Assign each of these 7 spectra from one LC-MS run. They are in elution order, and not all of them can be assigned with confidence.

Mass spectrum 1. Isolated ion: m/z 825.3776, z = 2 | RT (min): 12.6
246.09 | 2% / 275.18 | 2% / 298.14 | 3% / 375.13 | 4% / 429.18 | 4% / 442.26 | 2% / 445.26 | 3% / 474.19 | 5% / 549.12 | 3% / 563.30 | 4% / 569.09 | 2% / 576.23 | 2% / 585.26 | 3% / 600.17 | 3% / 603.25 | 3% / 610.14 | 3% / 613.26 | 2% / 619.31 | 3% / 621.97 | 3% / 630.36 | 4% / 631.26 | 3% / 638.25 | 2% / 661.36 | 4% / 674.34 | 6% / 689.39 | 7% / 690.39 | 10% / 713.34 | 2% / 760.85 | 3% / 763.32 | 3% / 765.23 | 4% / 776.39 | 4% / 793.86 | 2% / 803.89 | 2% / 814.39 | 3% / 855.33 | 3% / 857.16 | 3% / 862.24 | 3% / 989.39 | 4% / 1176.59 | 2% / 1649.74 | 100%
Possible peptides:
- MNEVQSGQN[Deamidated]GEEAKK: 50%
Neutral mass: 1648.741 Da
Ions assigned:
246.09  b2
375.13  b3
661.36  y6
776.39  y7
989.39  b9

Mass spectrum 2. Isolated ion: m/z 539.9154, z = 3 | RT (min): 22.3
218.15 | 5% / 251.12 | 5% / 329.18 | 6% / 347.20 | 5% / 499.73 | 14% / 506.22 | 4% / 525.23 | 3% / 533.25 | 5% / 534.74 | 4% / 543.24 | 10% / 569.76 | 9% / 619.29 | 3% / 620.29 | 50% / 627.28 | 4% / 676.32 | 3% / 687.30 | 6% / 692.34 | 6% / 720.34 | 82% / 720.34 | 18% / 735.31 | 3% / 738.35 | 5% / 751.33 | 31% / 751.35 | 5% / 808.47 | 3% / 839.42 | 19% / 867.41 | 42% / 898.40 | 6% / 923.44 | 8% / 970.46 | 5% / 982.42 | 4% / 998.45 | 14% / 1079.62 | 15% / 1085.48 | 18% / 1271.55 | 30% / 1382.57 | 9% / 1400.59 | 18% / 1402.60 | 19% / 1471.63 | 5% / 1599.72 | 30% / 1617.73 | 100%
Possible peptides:
- T[Dehydrated]LDRDHFMSADEAK: 45%
- TLD[Dehydrated]RDHFMSADEAK: 20%
- TLDRD[Dehydrated]HFMSADEAK: 20%
These differ only in where the modification sits.
Organism: Caulobacter vibrioides; Neutral mass: 1616.724 Da
Ions assigned (first sequence):
218.15  y2
329.18  y3-H2O
347.20  y3
499.73  b8^2
533.25  y5
543.24  b9^2
569.76  b10-H2O^2
620.29  y6
692.34  a6
720.34  b6
751.33  y7
839.42  a7
867.41  b7
898.40  y8
970.46  a8
998.45  b8
1085.48  b9
1271.55  b11
1382.57  b12-H2O
1400.59  b12
1471.63  b13
1617.73  precursor

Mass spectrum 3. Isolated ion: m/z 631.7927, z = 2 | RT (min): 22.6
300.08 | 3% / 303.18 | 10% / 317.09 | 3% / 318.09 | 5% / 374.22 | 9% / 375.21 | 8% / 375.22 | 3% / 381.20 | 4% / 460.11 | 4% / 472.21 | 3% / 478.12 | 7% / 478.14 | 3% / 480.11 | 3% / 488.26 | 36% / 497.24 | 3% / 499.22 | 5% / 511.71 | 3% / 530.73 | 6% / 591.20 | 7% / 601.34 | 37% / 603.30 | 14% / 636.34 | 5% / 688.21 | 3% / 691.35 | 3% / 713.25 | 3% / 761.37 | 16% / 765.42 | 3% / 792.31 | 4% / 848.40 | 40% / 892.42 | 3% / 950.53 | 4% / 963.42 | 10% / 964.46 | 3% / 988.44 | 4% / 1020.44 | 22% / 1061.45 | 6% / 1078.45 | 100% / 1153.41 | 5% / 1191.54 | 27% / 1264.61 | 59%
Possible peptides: unassigned
Neutral mass: 1261.571 Da

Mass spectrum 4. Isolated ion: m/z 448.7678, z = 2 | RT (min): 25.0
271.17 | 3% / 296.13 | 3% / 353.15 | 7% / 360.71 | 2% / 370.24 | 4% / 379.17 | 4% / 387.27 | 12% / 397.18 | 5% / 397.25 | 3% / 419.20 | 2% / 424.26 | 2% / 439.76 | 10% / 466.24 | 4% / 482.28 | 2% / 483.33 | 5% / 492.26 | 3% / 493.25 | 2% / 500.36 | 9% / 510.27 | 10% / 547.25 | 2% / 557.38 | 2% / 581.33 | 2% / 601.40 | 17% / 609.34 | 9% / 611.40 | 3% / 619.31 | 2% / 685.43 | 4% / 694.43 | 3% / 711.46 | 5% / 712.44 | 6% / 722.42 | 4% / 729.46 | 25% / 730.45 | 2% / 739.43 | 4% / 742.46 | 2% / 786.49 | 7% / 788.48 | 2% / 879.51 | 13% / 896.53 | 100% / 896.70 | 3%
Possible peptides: no peptide assigned
Neutral mass: 895.521 Da

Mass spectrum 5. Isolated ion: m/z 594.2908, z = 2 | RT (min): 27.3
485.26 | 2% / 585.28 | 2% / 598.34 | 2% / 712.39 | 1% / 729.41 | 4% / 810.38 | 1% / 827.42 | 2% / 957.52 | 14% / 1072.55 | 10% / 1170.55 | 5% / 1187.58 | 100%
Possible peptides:
- DDIDNLGNRR: 90%
Formula: C46H78N18O19; Intensity explained: 96%; Bond coverage: 3 of 9; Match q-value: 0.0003; Organism: Caulobacter vibrioides; Neutral mass: 1186.567 Da; Order taken from the database: I3-D4, N5-R10
Ions assigned:
485.26  y4-NH3
585.28  precursor-H2O^2
598.34  y5-NH3
712.39  y6-NH3
729.41  y6
827.42  y7-NH3
957.52  y8
1072.55  y9
1187.58  precursor

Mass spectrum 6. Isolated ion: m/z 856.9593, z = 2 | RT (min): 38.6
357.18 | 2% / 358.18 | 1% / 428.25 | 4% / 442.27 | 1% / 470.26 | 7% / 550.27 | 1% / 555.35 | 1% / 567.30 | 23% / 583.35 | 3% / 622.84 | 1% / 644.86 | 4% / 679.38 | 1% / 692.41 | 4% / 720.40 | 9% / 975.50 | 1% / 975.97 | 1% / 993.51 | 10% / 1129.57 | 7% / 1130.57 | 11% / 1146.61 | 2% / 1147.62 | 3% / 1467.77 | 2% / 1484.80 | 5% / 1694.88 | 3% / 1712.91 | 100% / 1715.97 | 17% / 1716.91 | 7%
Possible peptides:
- LDQLLHPTIDPSAHR: 90%
Formula: C75H121N23O23; Intensity explained: 78%; Bond coverage: 6 of 14; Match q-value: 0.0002; Organism: Caulobacter vibrioides; Neutral mass: 1711.904 Da; Order taken from the database: L1-D2, P7-D10, P11-R15
Ions assigned:
357.18  b3
442.27  a4
470.26  b4
550.27  y5-NH3
555.35  a5
567.30  y5
583.35  b5
692.41  a6
720.40  b6
975.50  y9-H2O
993.51  y9
1130.57  y10
1146.61  b10
1467.77  y13-NH3
1484.80  y13
1712.91  precursor

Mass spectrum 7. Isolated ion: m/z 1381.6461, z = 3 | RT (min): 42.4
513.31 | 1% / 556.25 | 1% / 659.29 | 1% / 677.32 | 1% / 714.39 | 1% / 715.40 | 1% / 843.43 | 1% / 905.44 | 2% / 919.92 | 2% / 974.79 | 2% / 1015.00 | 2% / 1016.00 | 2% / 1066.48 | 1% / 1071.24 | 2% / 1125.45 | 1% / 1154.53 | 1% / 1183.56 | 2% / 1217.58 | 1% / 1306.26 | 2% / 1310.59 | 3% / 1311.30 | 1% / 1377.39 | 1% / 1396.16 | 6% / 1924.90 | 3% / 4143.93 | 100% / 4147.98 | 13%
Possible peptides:
- NVC[Carbamidomethyl]TVTIDYSQAPEQAQELAN[Deamidated]GLHDWATWENSPQLR: 60%
Neutral mass: 4141.916 Da
Ions assigned:
513.31  y4
556.25  b5-H2O
714.39  y6
843.43  y7
905.44  y15^2
1066.48  b9
1183.56  y20^2
1396.16  y24^2
1924.90  y16

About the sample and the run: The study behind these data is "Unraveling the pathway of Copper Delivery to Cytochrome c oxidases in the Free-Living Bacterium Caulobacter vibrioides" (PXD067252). Sample from Caulobacter vibrioides NA1000. The proteins underwent trypsin digestion. Run on timsTOF Pro.